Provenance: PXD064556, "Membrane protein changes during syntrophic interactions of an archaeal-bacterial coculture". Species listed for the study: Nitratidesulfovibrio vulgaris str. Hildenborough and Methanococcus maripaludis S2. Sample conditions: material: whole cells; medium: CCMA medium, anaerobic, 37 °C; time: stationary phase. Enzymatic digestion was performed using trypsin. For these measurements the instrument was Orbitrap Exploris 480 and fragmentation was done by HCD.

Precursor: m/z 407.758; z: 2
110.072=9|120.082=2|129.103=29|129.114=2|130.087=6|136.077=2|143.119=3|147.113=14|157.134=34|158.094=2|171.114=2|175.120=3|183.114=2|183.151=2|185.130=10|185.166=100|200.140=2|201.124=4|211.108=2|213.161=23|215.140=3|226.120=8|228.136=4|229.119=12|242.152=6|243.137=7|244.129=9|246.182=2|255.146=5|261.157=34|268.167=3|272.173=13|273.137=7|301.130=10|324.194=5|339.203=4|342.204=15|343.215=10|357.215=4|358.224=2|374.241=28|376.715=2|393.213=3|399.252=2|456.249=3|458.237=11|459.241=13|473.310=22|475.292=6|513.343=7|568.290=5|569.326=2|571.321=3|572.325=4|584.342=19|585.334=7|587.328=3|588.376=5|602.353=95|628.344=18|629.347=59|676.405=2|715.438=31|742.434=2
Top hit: VIEVLNK (0.99)
Molecular formula: C37H67N9O11
Calculated mass: 813.4960 Da
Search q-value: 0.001
Measured neutral mass: 813.501 Da
Residues whose order the peaks leave open: none
Fragment assignments:
147.113 y1 +K
261.157 y2 +N
374.241 y3 +L
473.310 y4 +V
602.353 y5 +E
715.438 y6 +I
358.224 y6²⁺
213.161 b2 +VI
342.204 b3 +E
129.103 y1-H2O
130.087 y1-NH3
244.129 y2-NH3
357.215 y3-NH3
584.342 y5-H2O
324.194 b3-H2O
185.166 a2
200.140 int(LN-CO)
201.124 int(EV-CO)
211.108 int(EV-H2O)
215.140 int(IE-CO)
228.136 int(LN)
229.119 int(EV)
243.137 int(IE)
456.249 int(EVLN)
Probably mixed in: ALGLGEPR (2+, m/z 406.74): y1 175.120, b2 185.130, b3 242.152, y2 272.173, y4 458.237, y5 571.321, y6 628.344